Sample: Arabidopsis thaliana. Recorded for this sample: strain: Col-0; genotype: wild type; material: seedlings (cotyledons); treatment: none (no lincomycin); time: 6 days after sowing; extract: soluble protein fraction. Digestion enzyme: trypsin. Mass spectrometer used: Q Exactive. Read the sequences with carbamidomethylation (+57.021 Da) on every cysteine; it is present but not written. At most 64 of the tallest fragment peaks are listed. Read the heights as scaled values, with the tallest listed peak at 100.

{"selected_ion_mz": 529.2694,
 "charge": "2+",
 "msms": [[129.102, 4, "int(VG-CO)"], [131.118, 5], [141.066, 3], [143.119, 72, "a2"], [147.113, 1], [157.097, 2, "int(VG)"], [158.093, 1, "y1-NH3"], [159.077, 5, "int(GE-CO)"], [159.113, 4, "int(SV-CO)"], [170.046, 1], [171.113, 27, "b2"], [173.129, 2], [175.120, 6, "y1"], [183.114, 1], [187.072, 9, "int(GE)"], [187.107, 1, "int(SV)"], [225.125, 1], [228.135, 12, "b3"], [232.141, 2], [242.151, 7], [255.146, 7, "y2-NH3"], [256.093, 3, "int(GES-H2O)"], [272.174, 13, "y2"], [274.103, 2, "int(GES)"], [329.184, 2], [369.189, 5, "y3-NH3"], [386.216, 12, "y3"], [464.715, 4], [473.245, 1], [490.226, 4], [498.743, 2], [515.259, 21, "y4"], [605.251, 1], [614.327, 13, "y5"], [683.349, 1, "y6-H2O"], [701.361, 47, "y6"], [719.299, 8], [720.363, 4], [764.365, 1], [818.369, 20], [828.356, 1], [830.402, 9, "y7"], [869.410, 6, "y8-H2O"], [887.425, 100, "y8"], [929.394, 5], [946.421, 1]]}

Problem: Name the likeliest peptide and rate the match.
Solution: AVGESVENPR (confidence 99%)

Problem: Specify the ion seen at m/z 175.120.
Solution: The signal at m/z 175.120 corresponds to y1, namely the last residue (R), charge 1+.

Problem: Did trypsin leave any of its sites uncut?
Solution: There are none.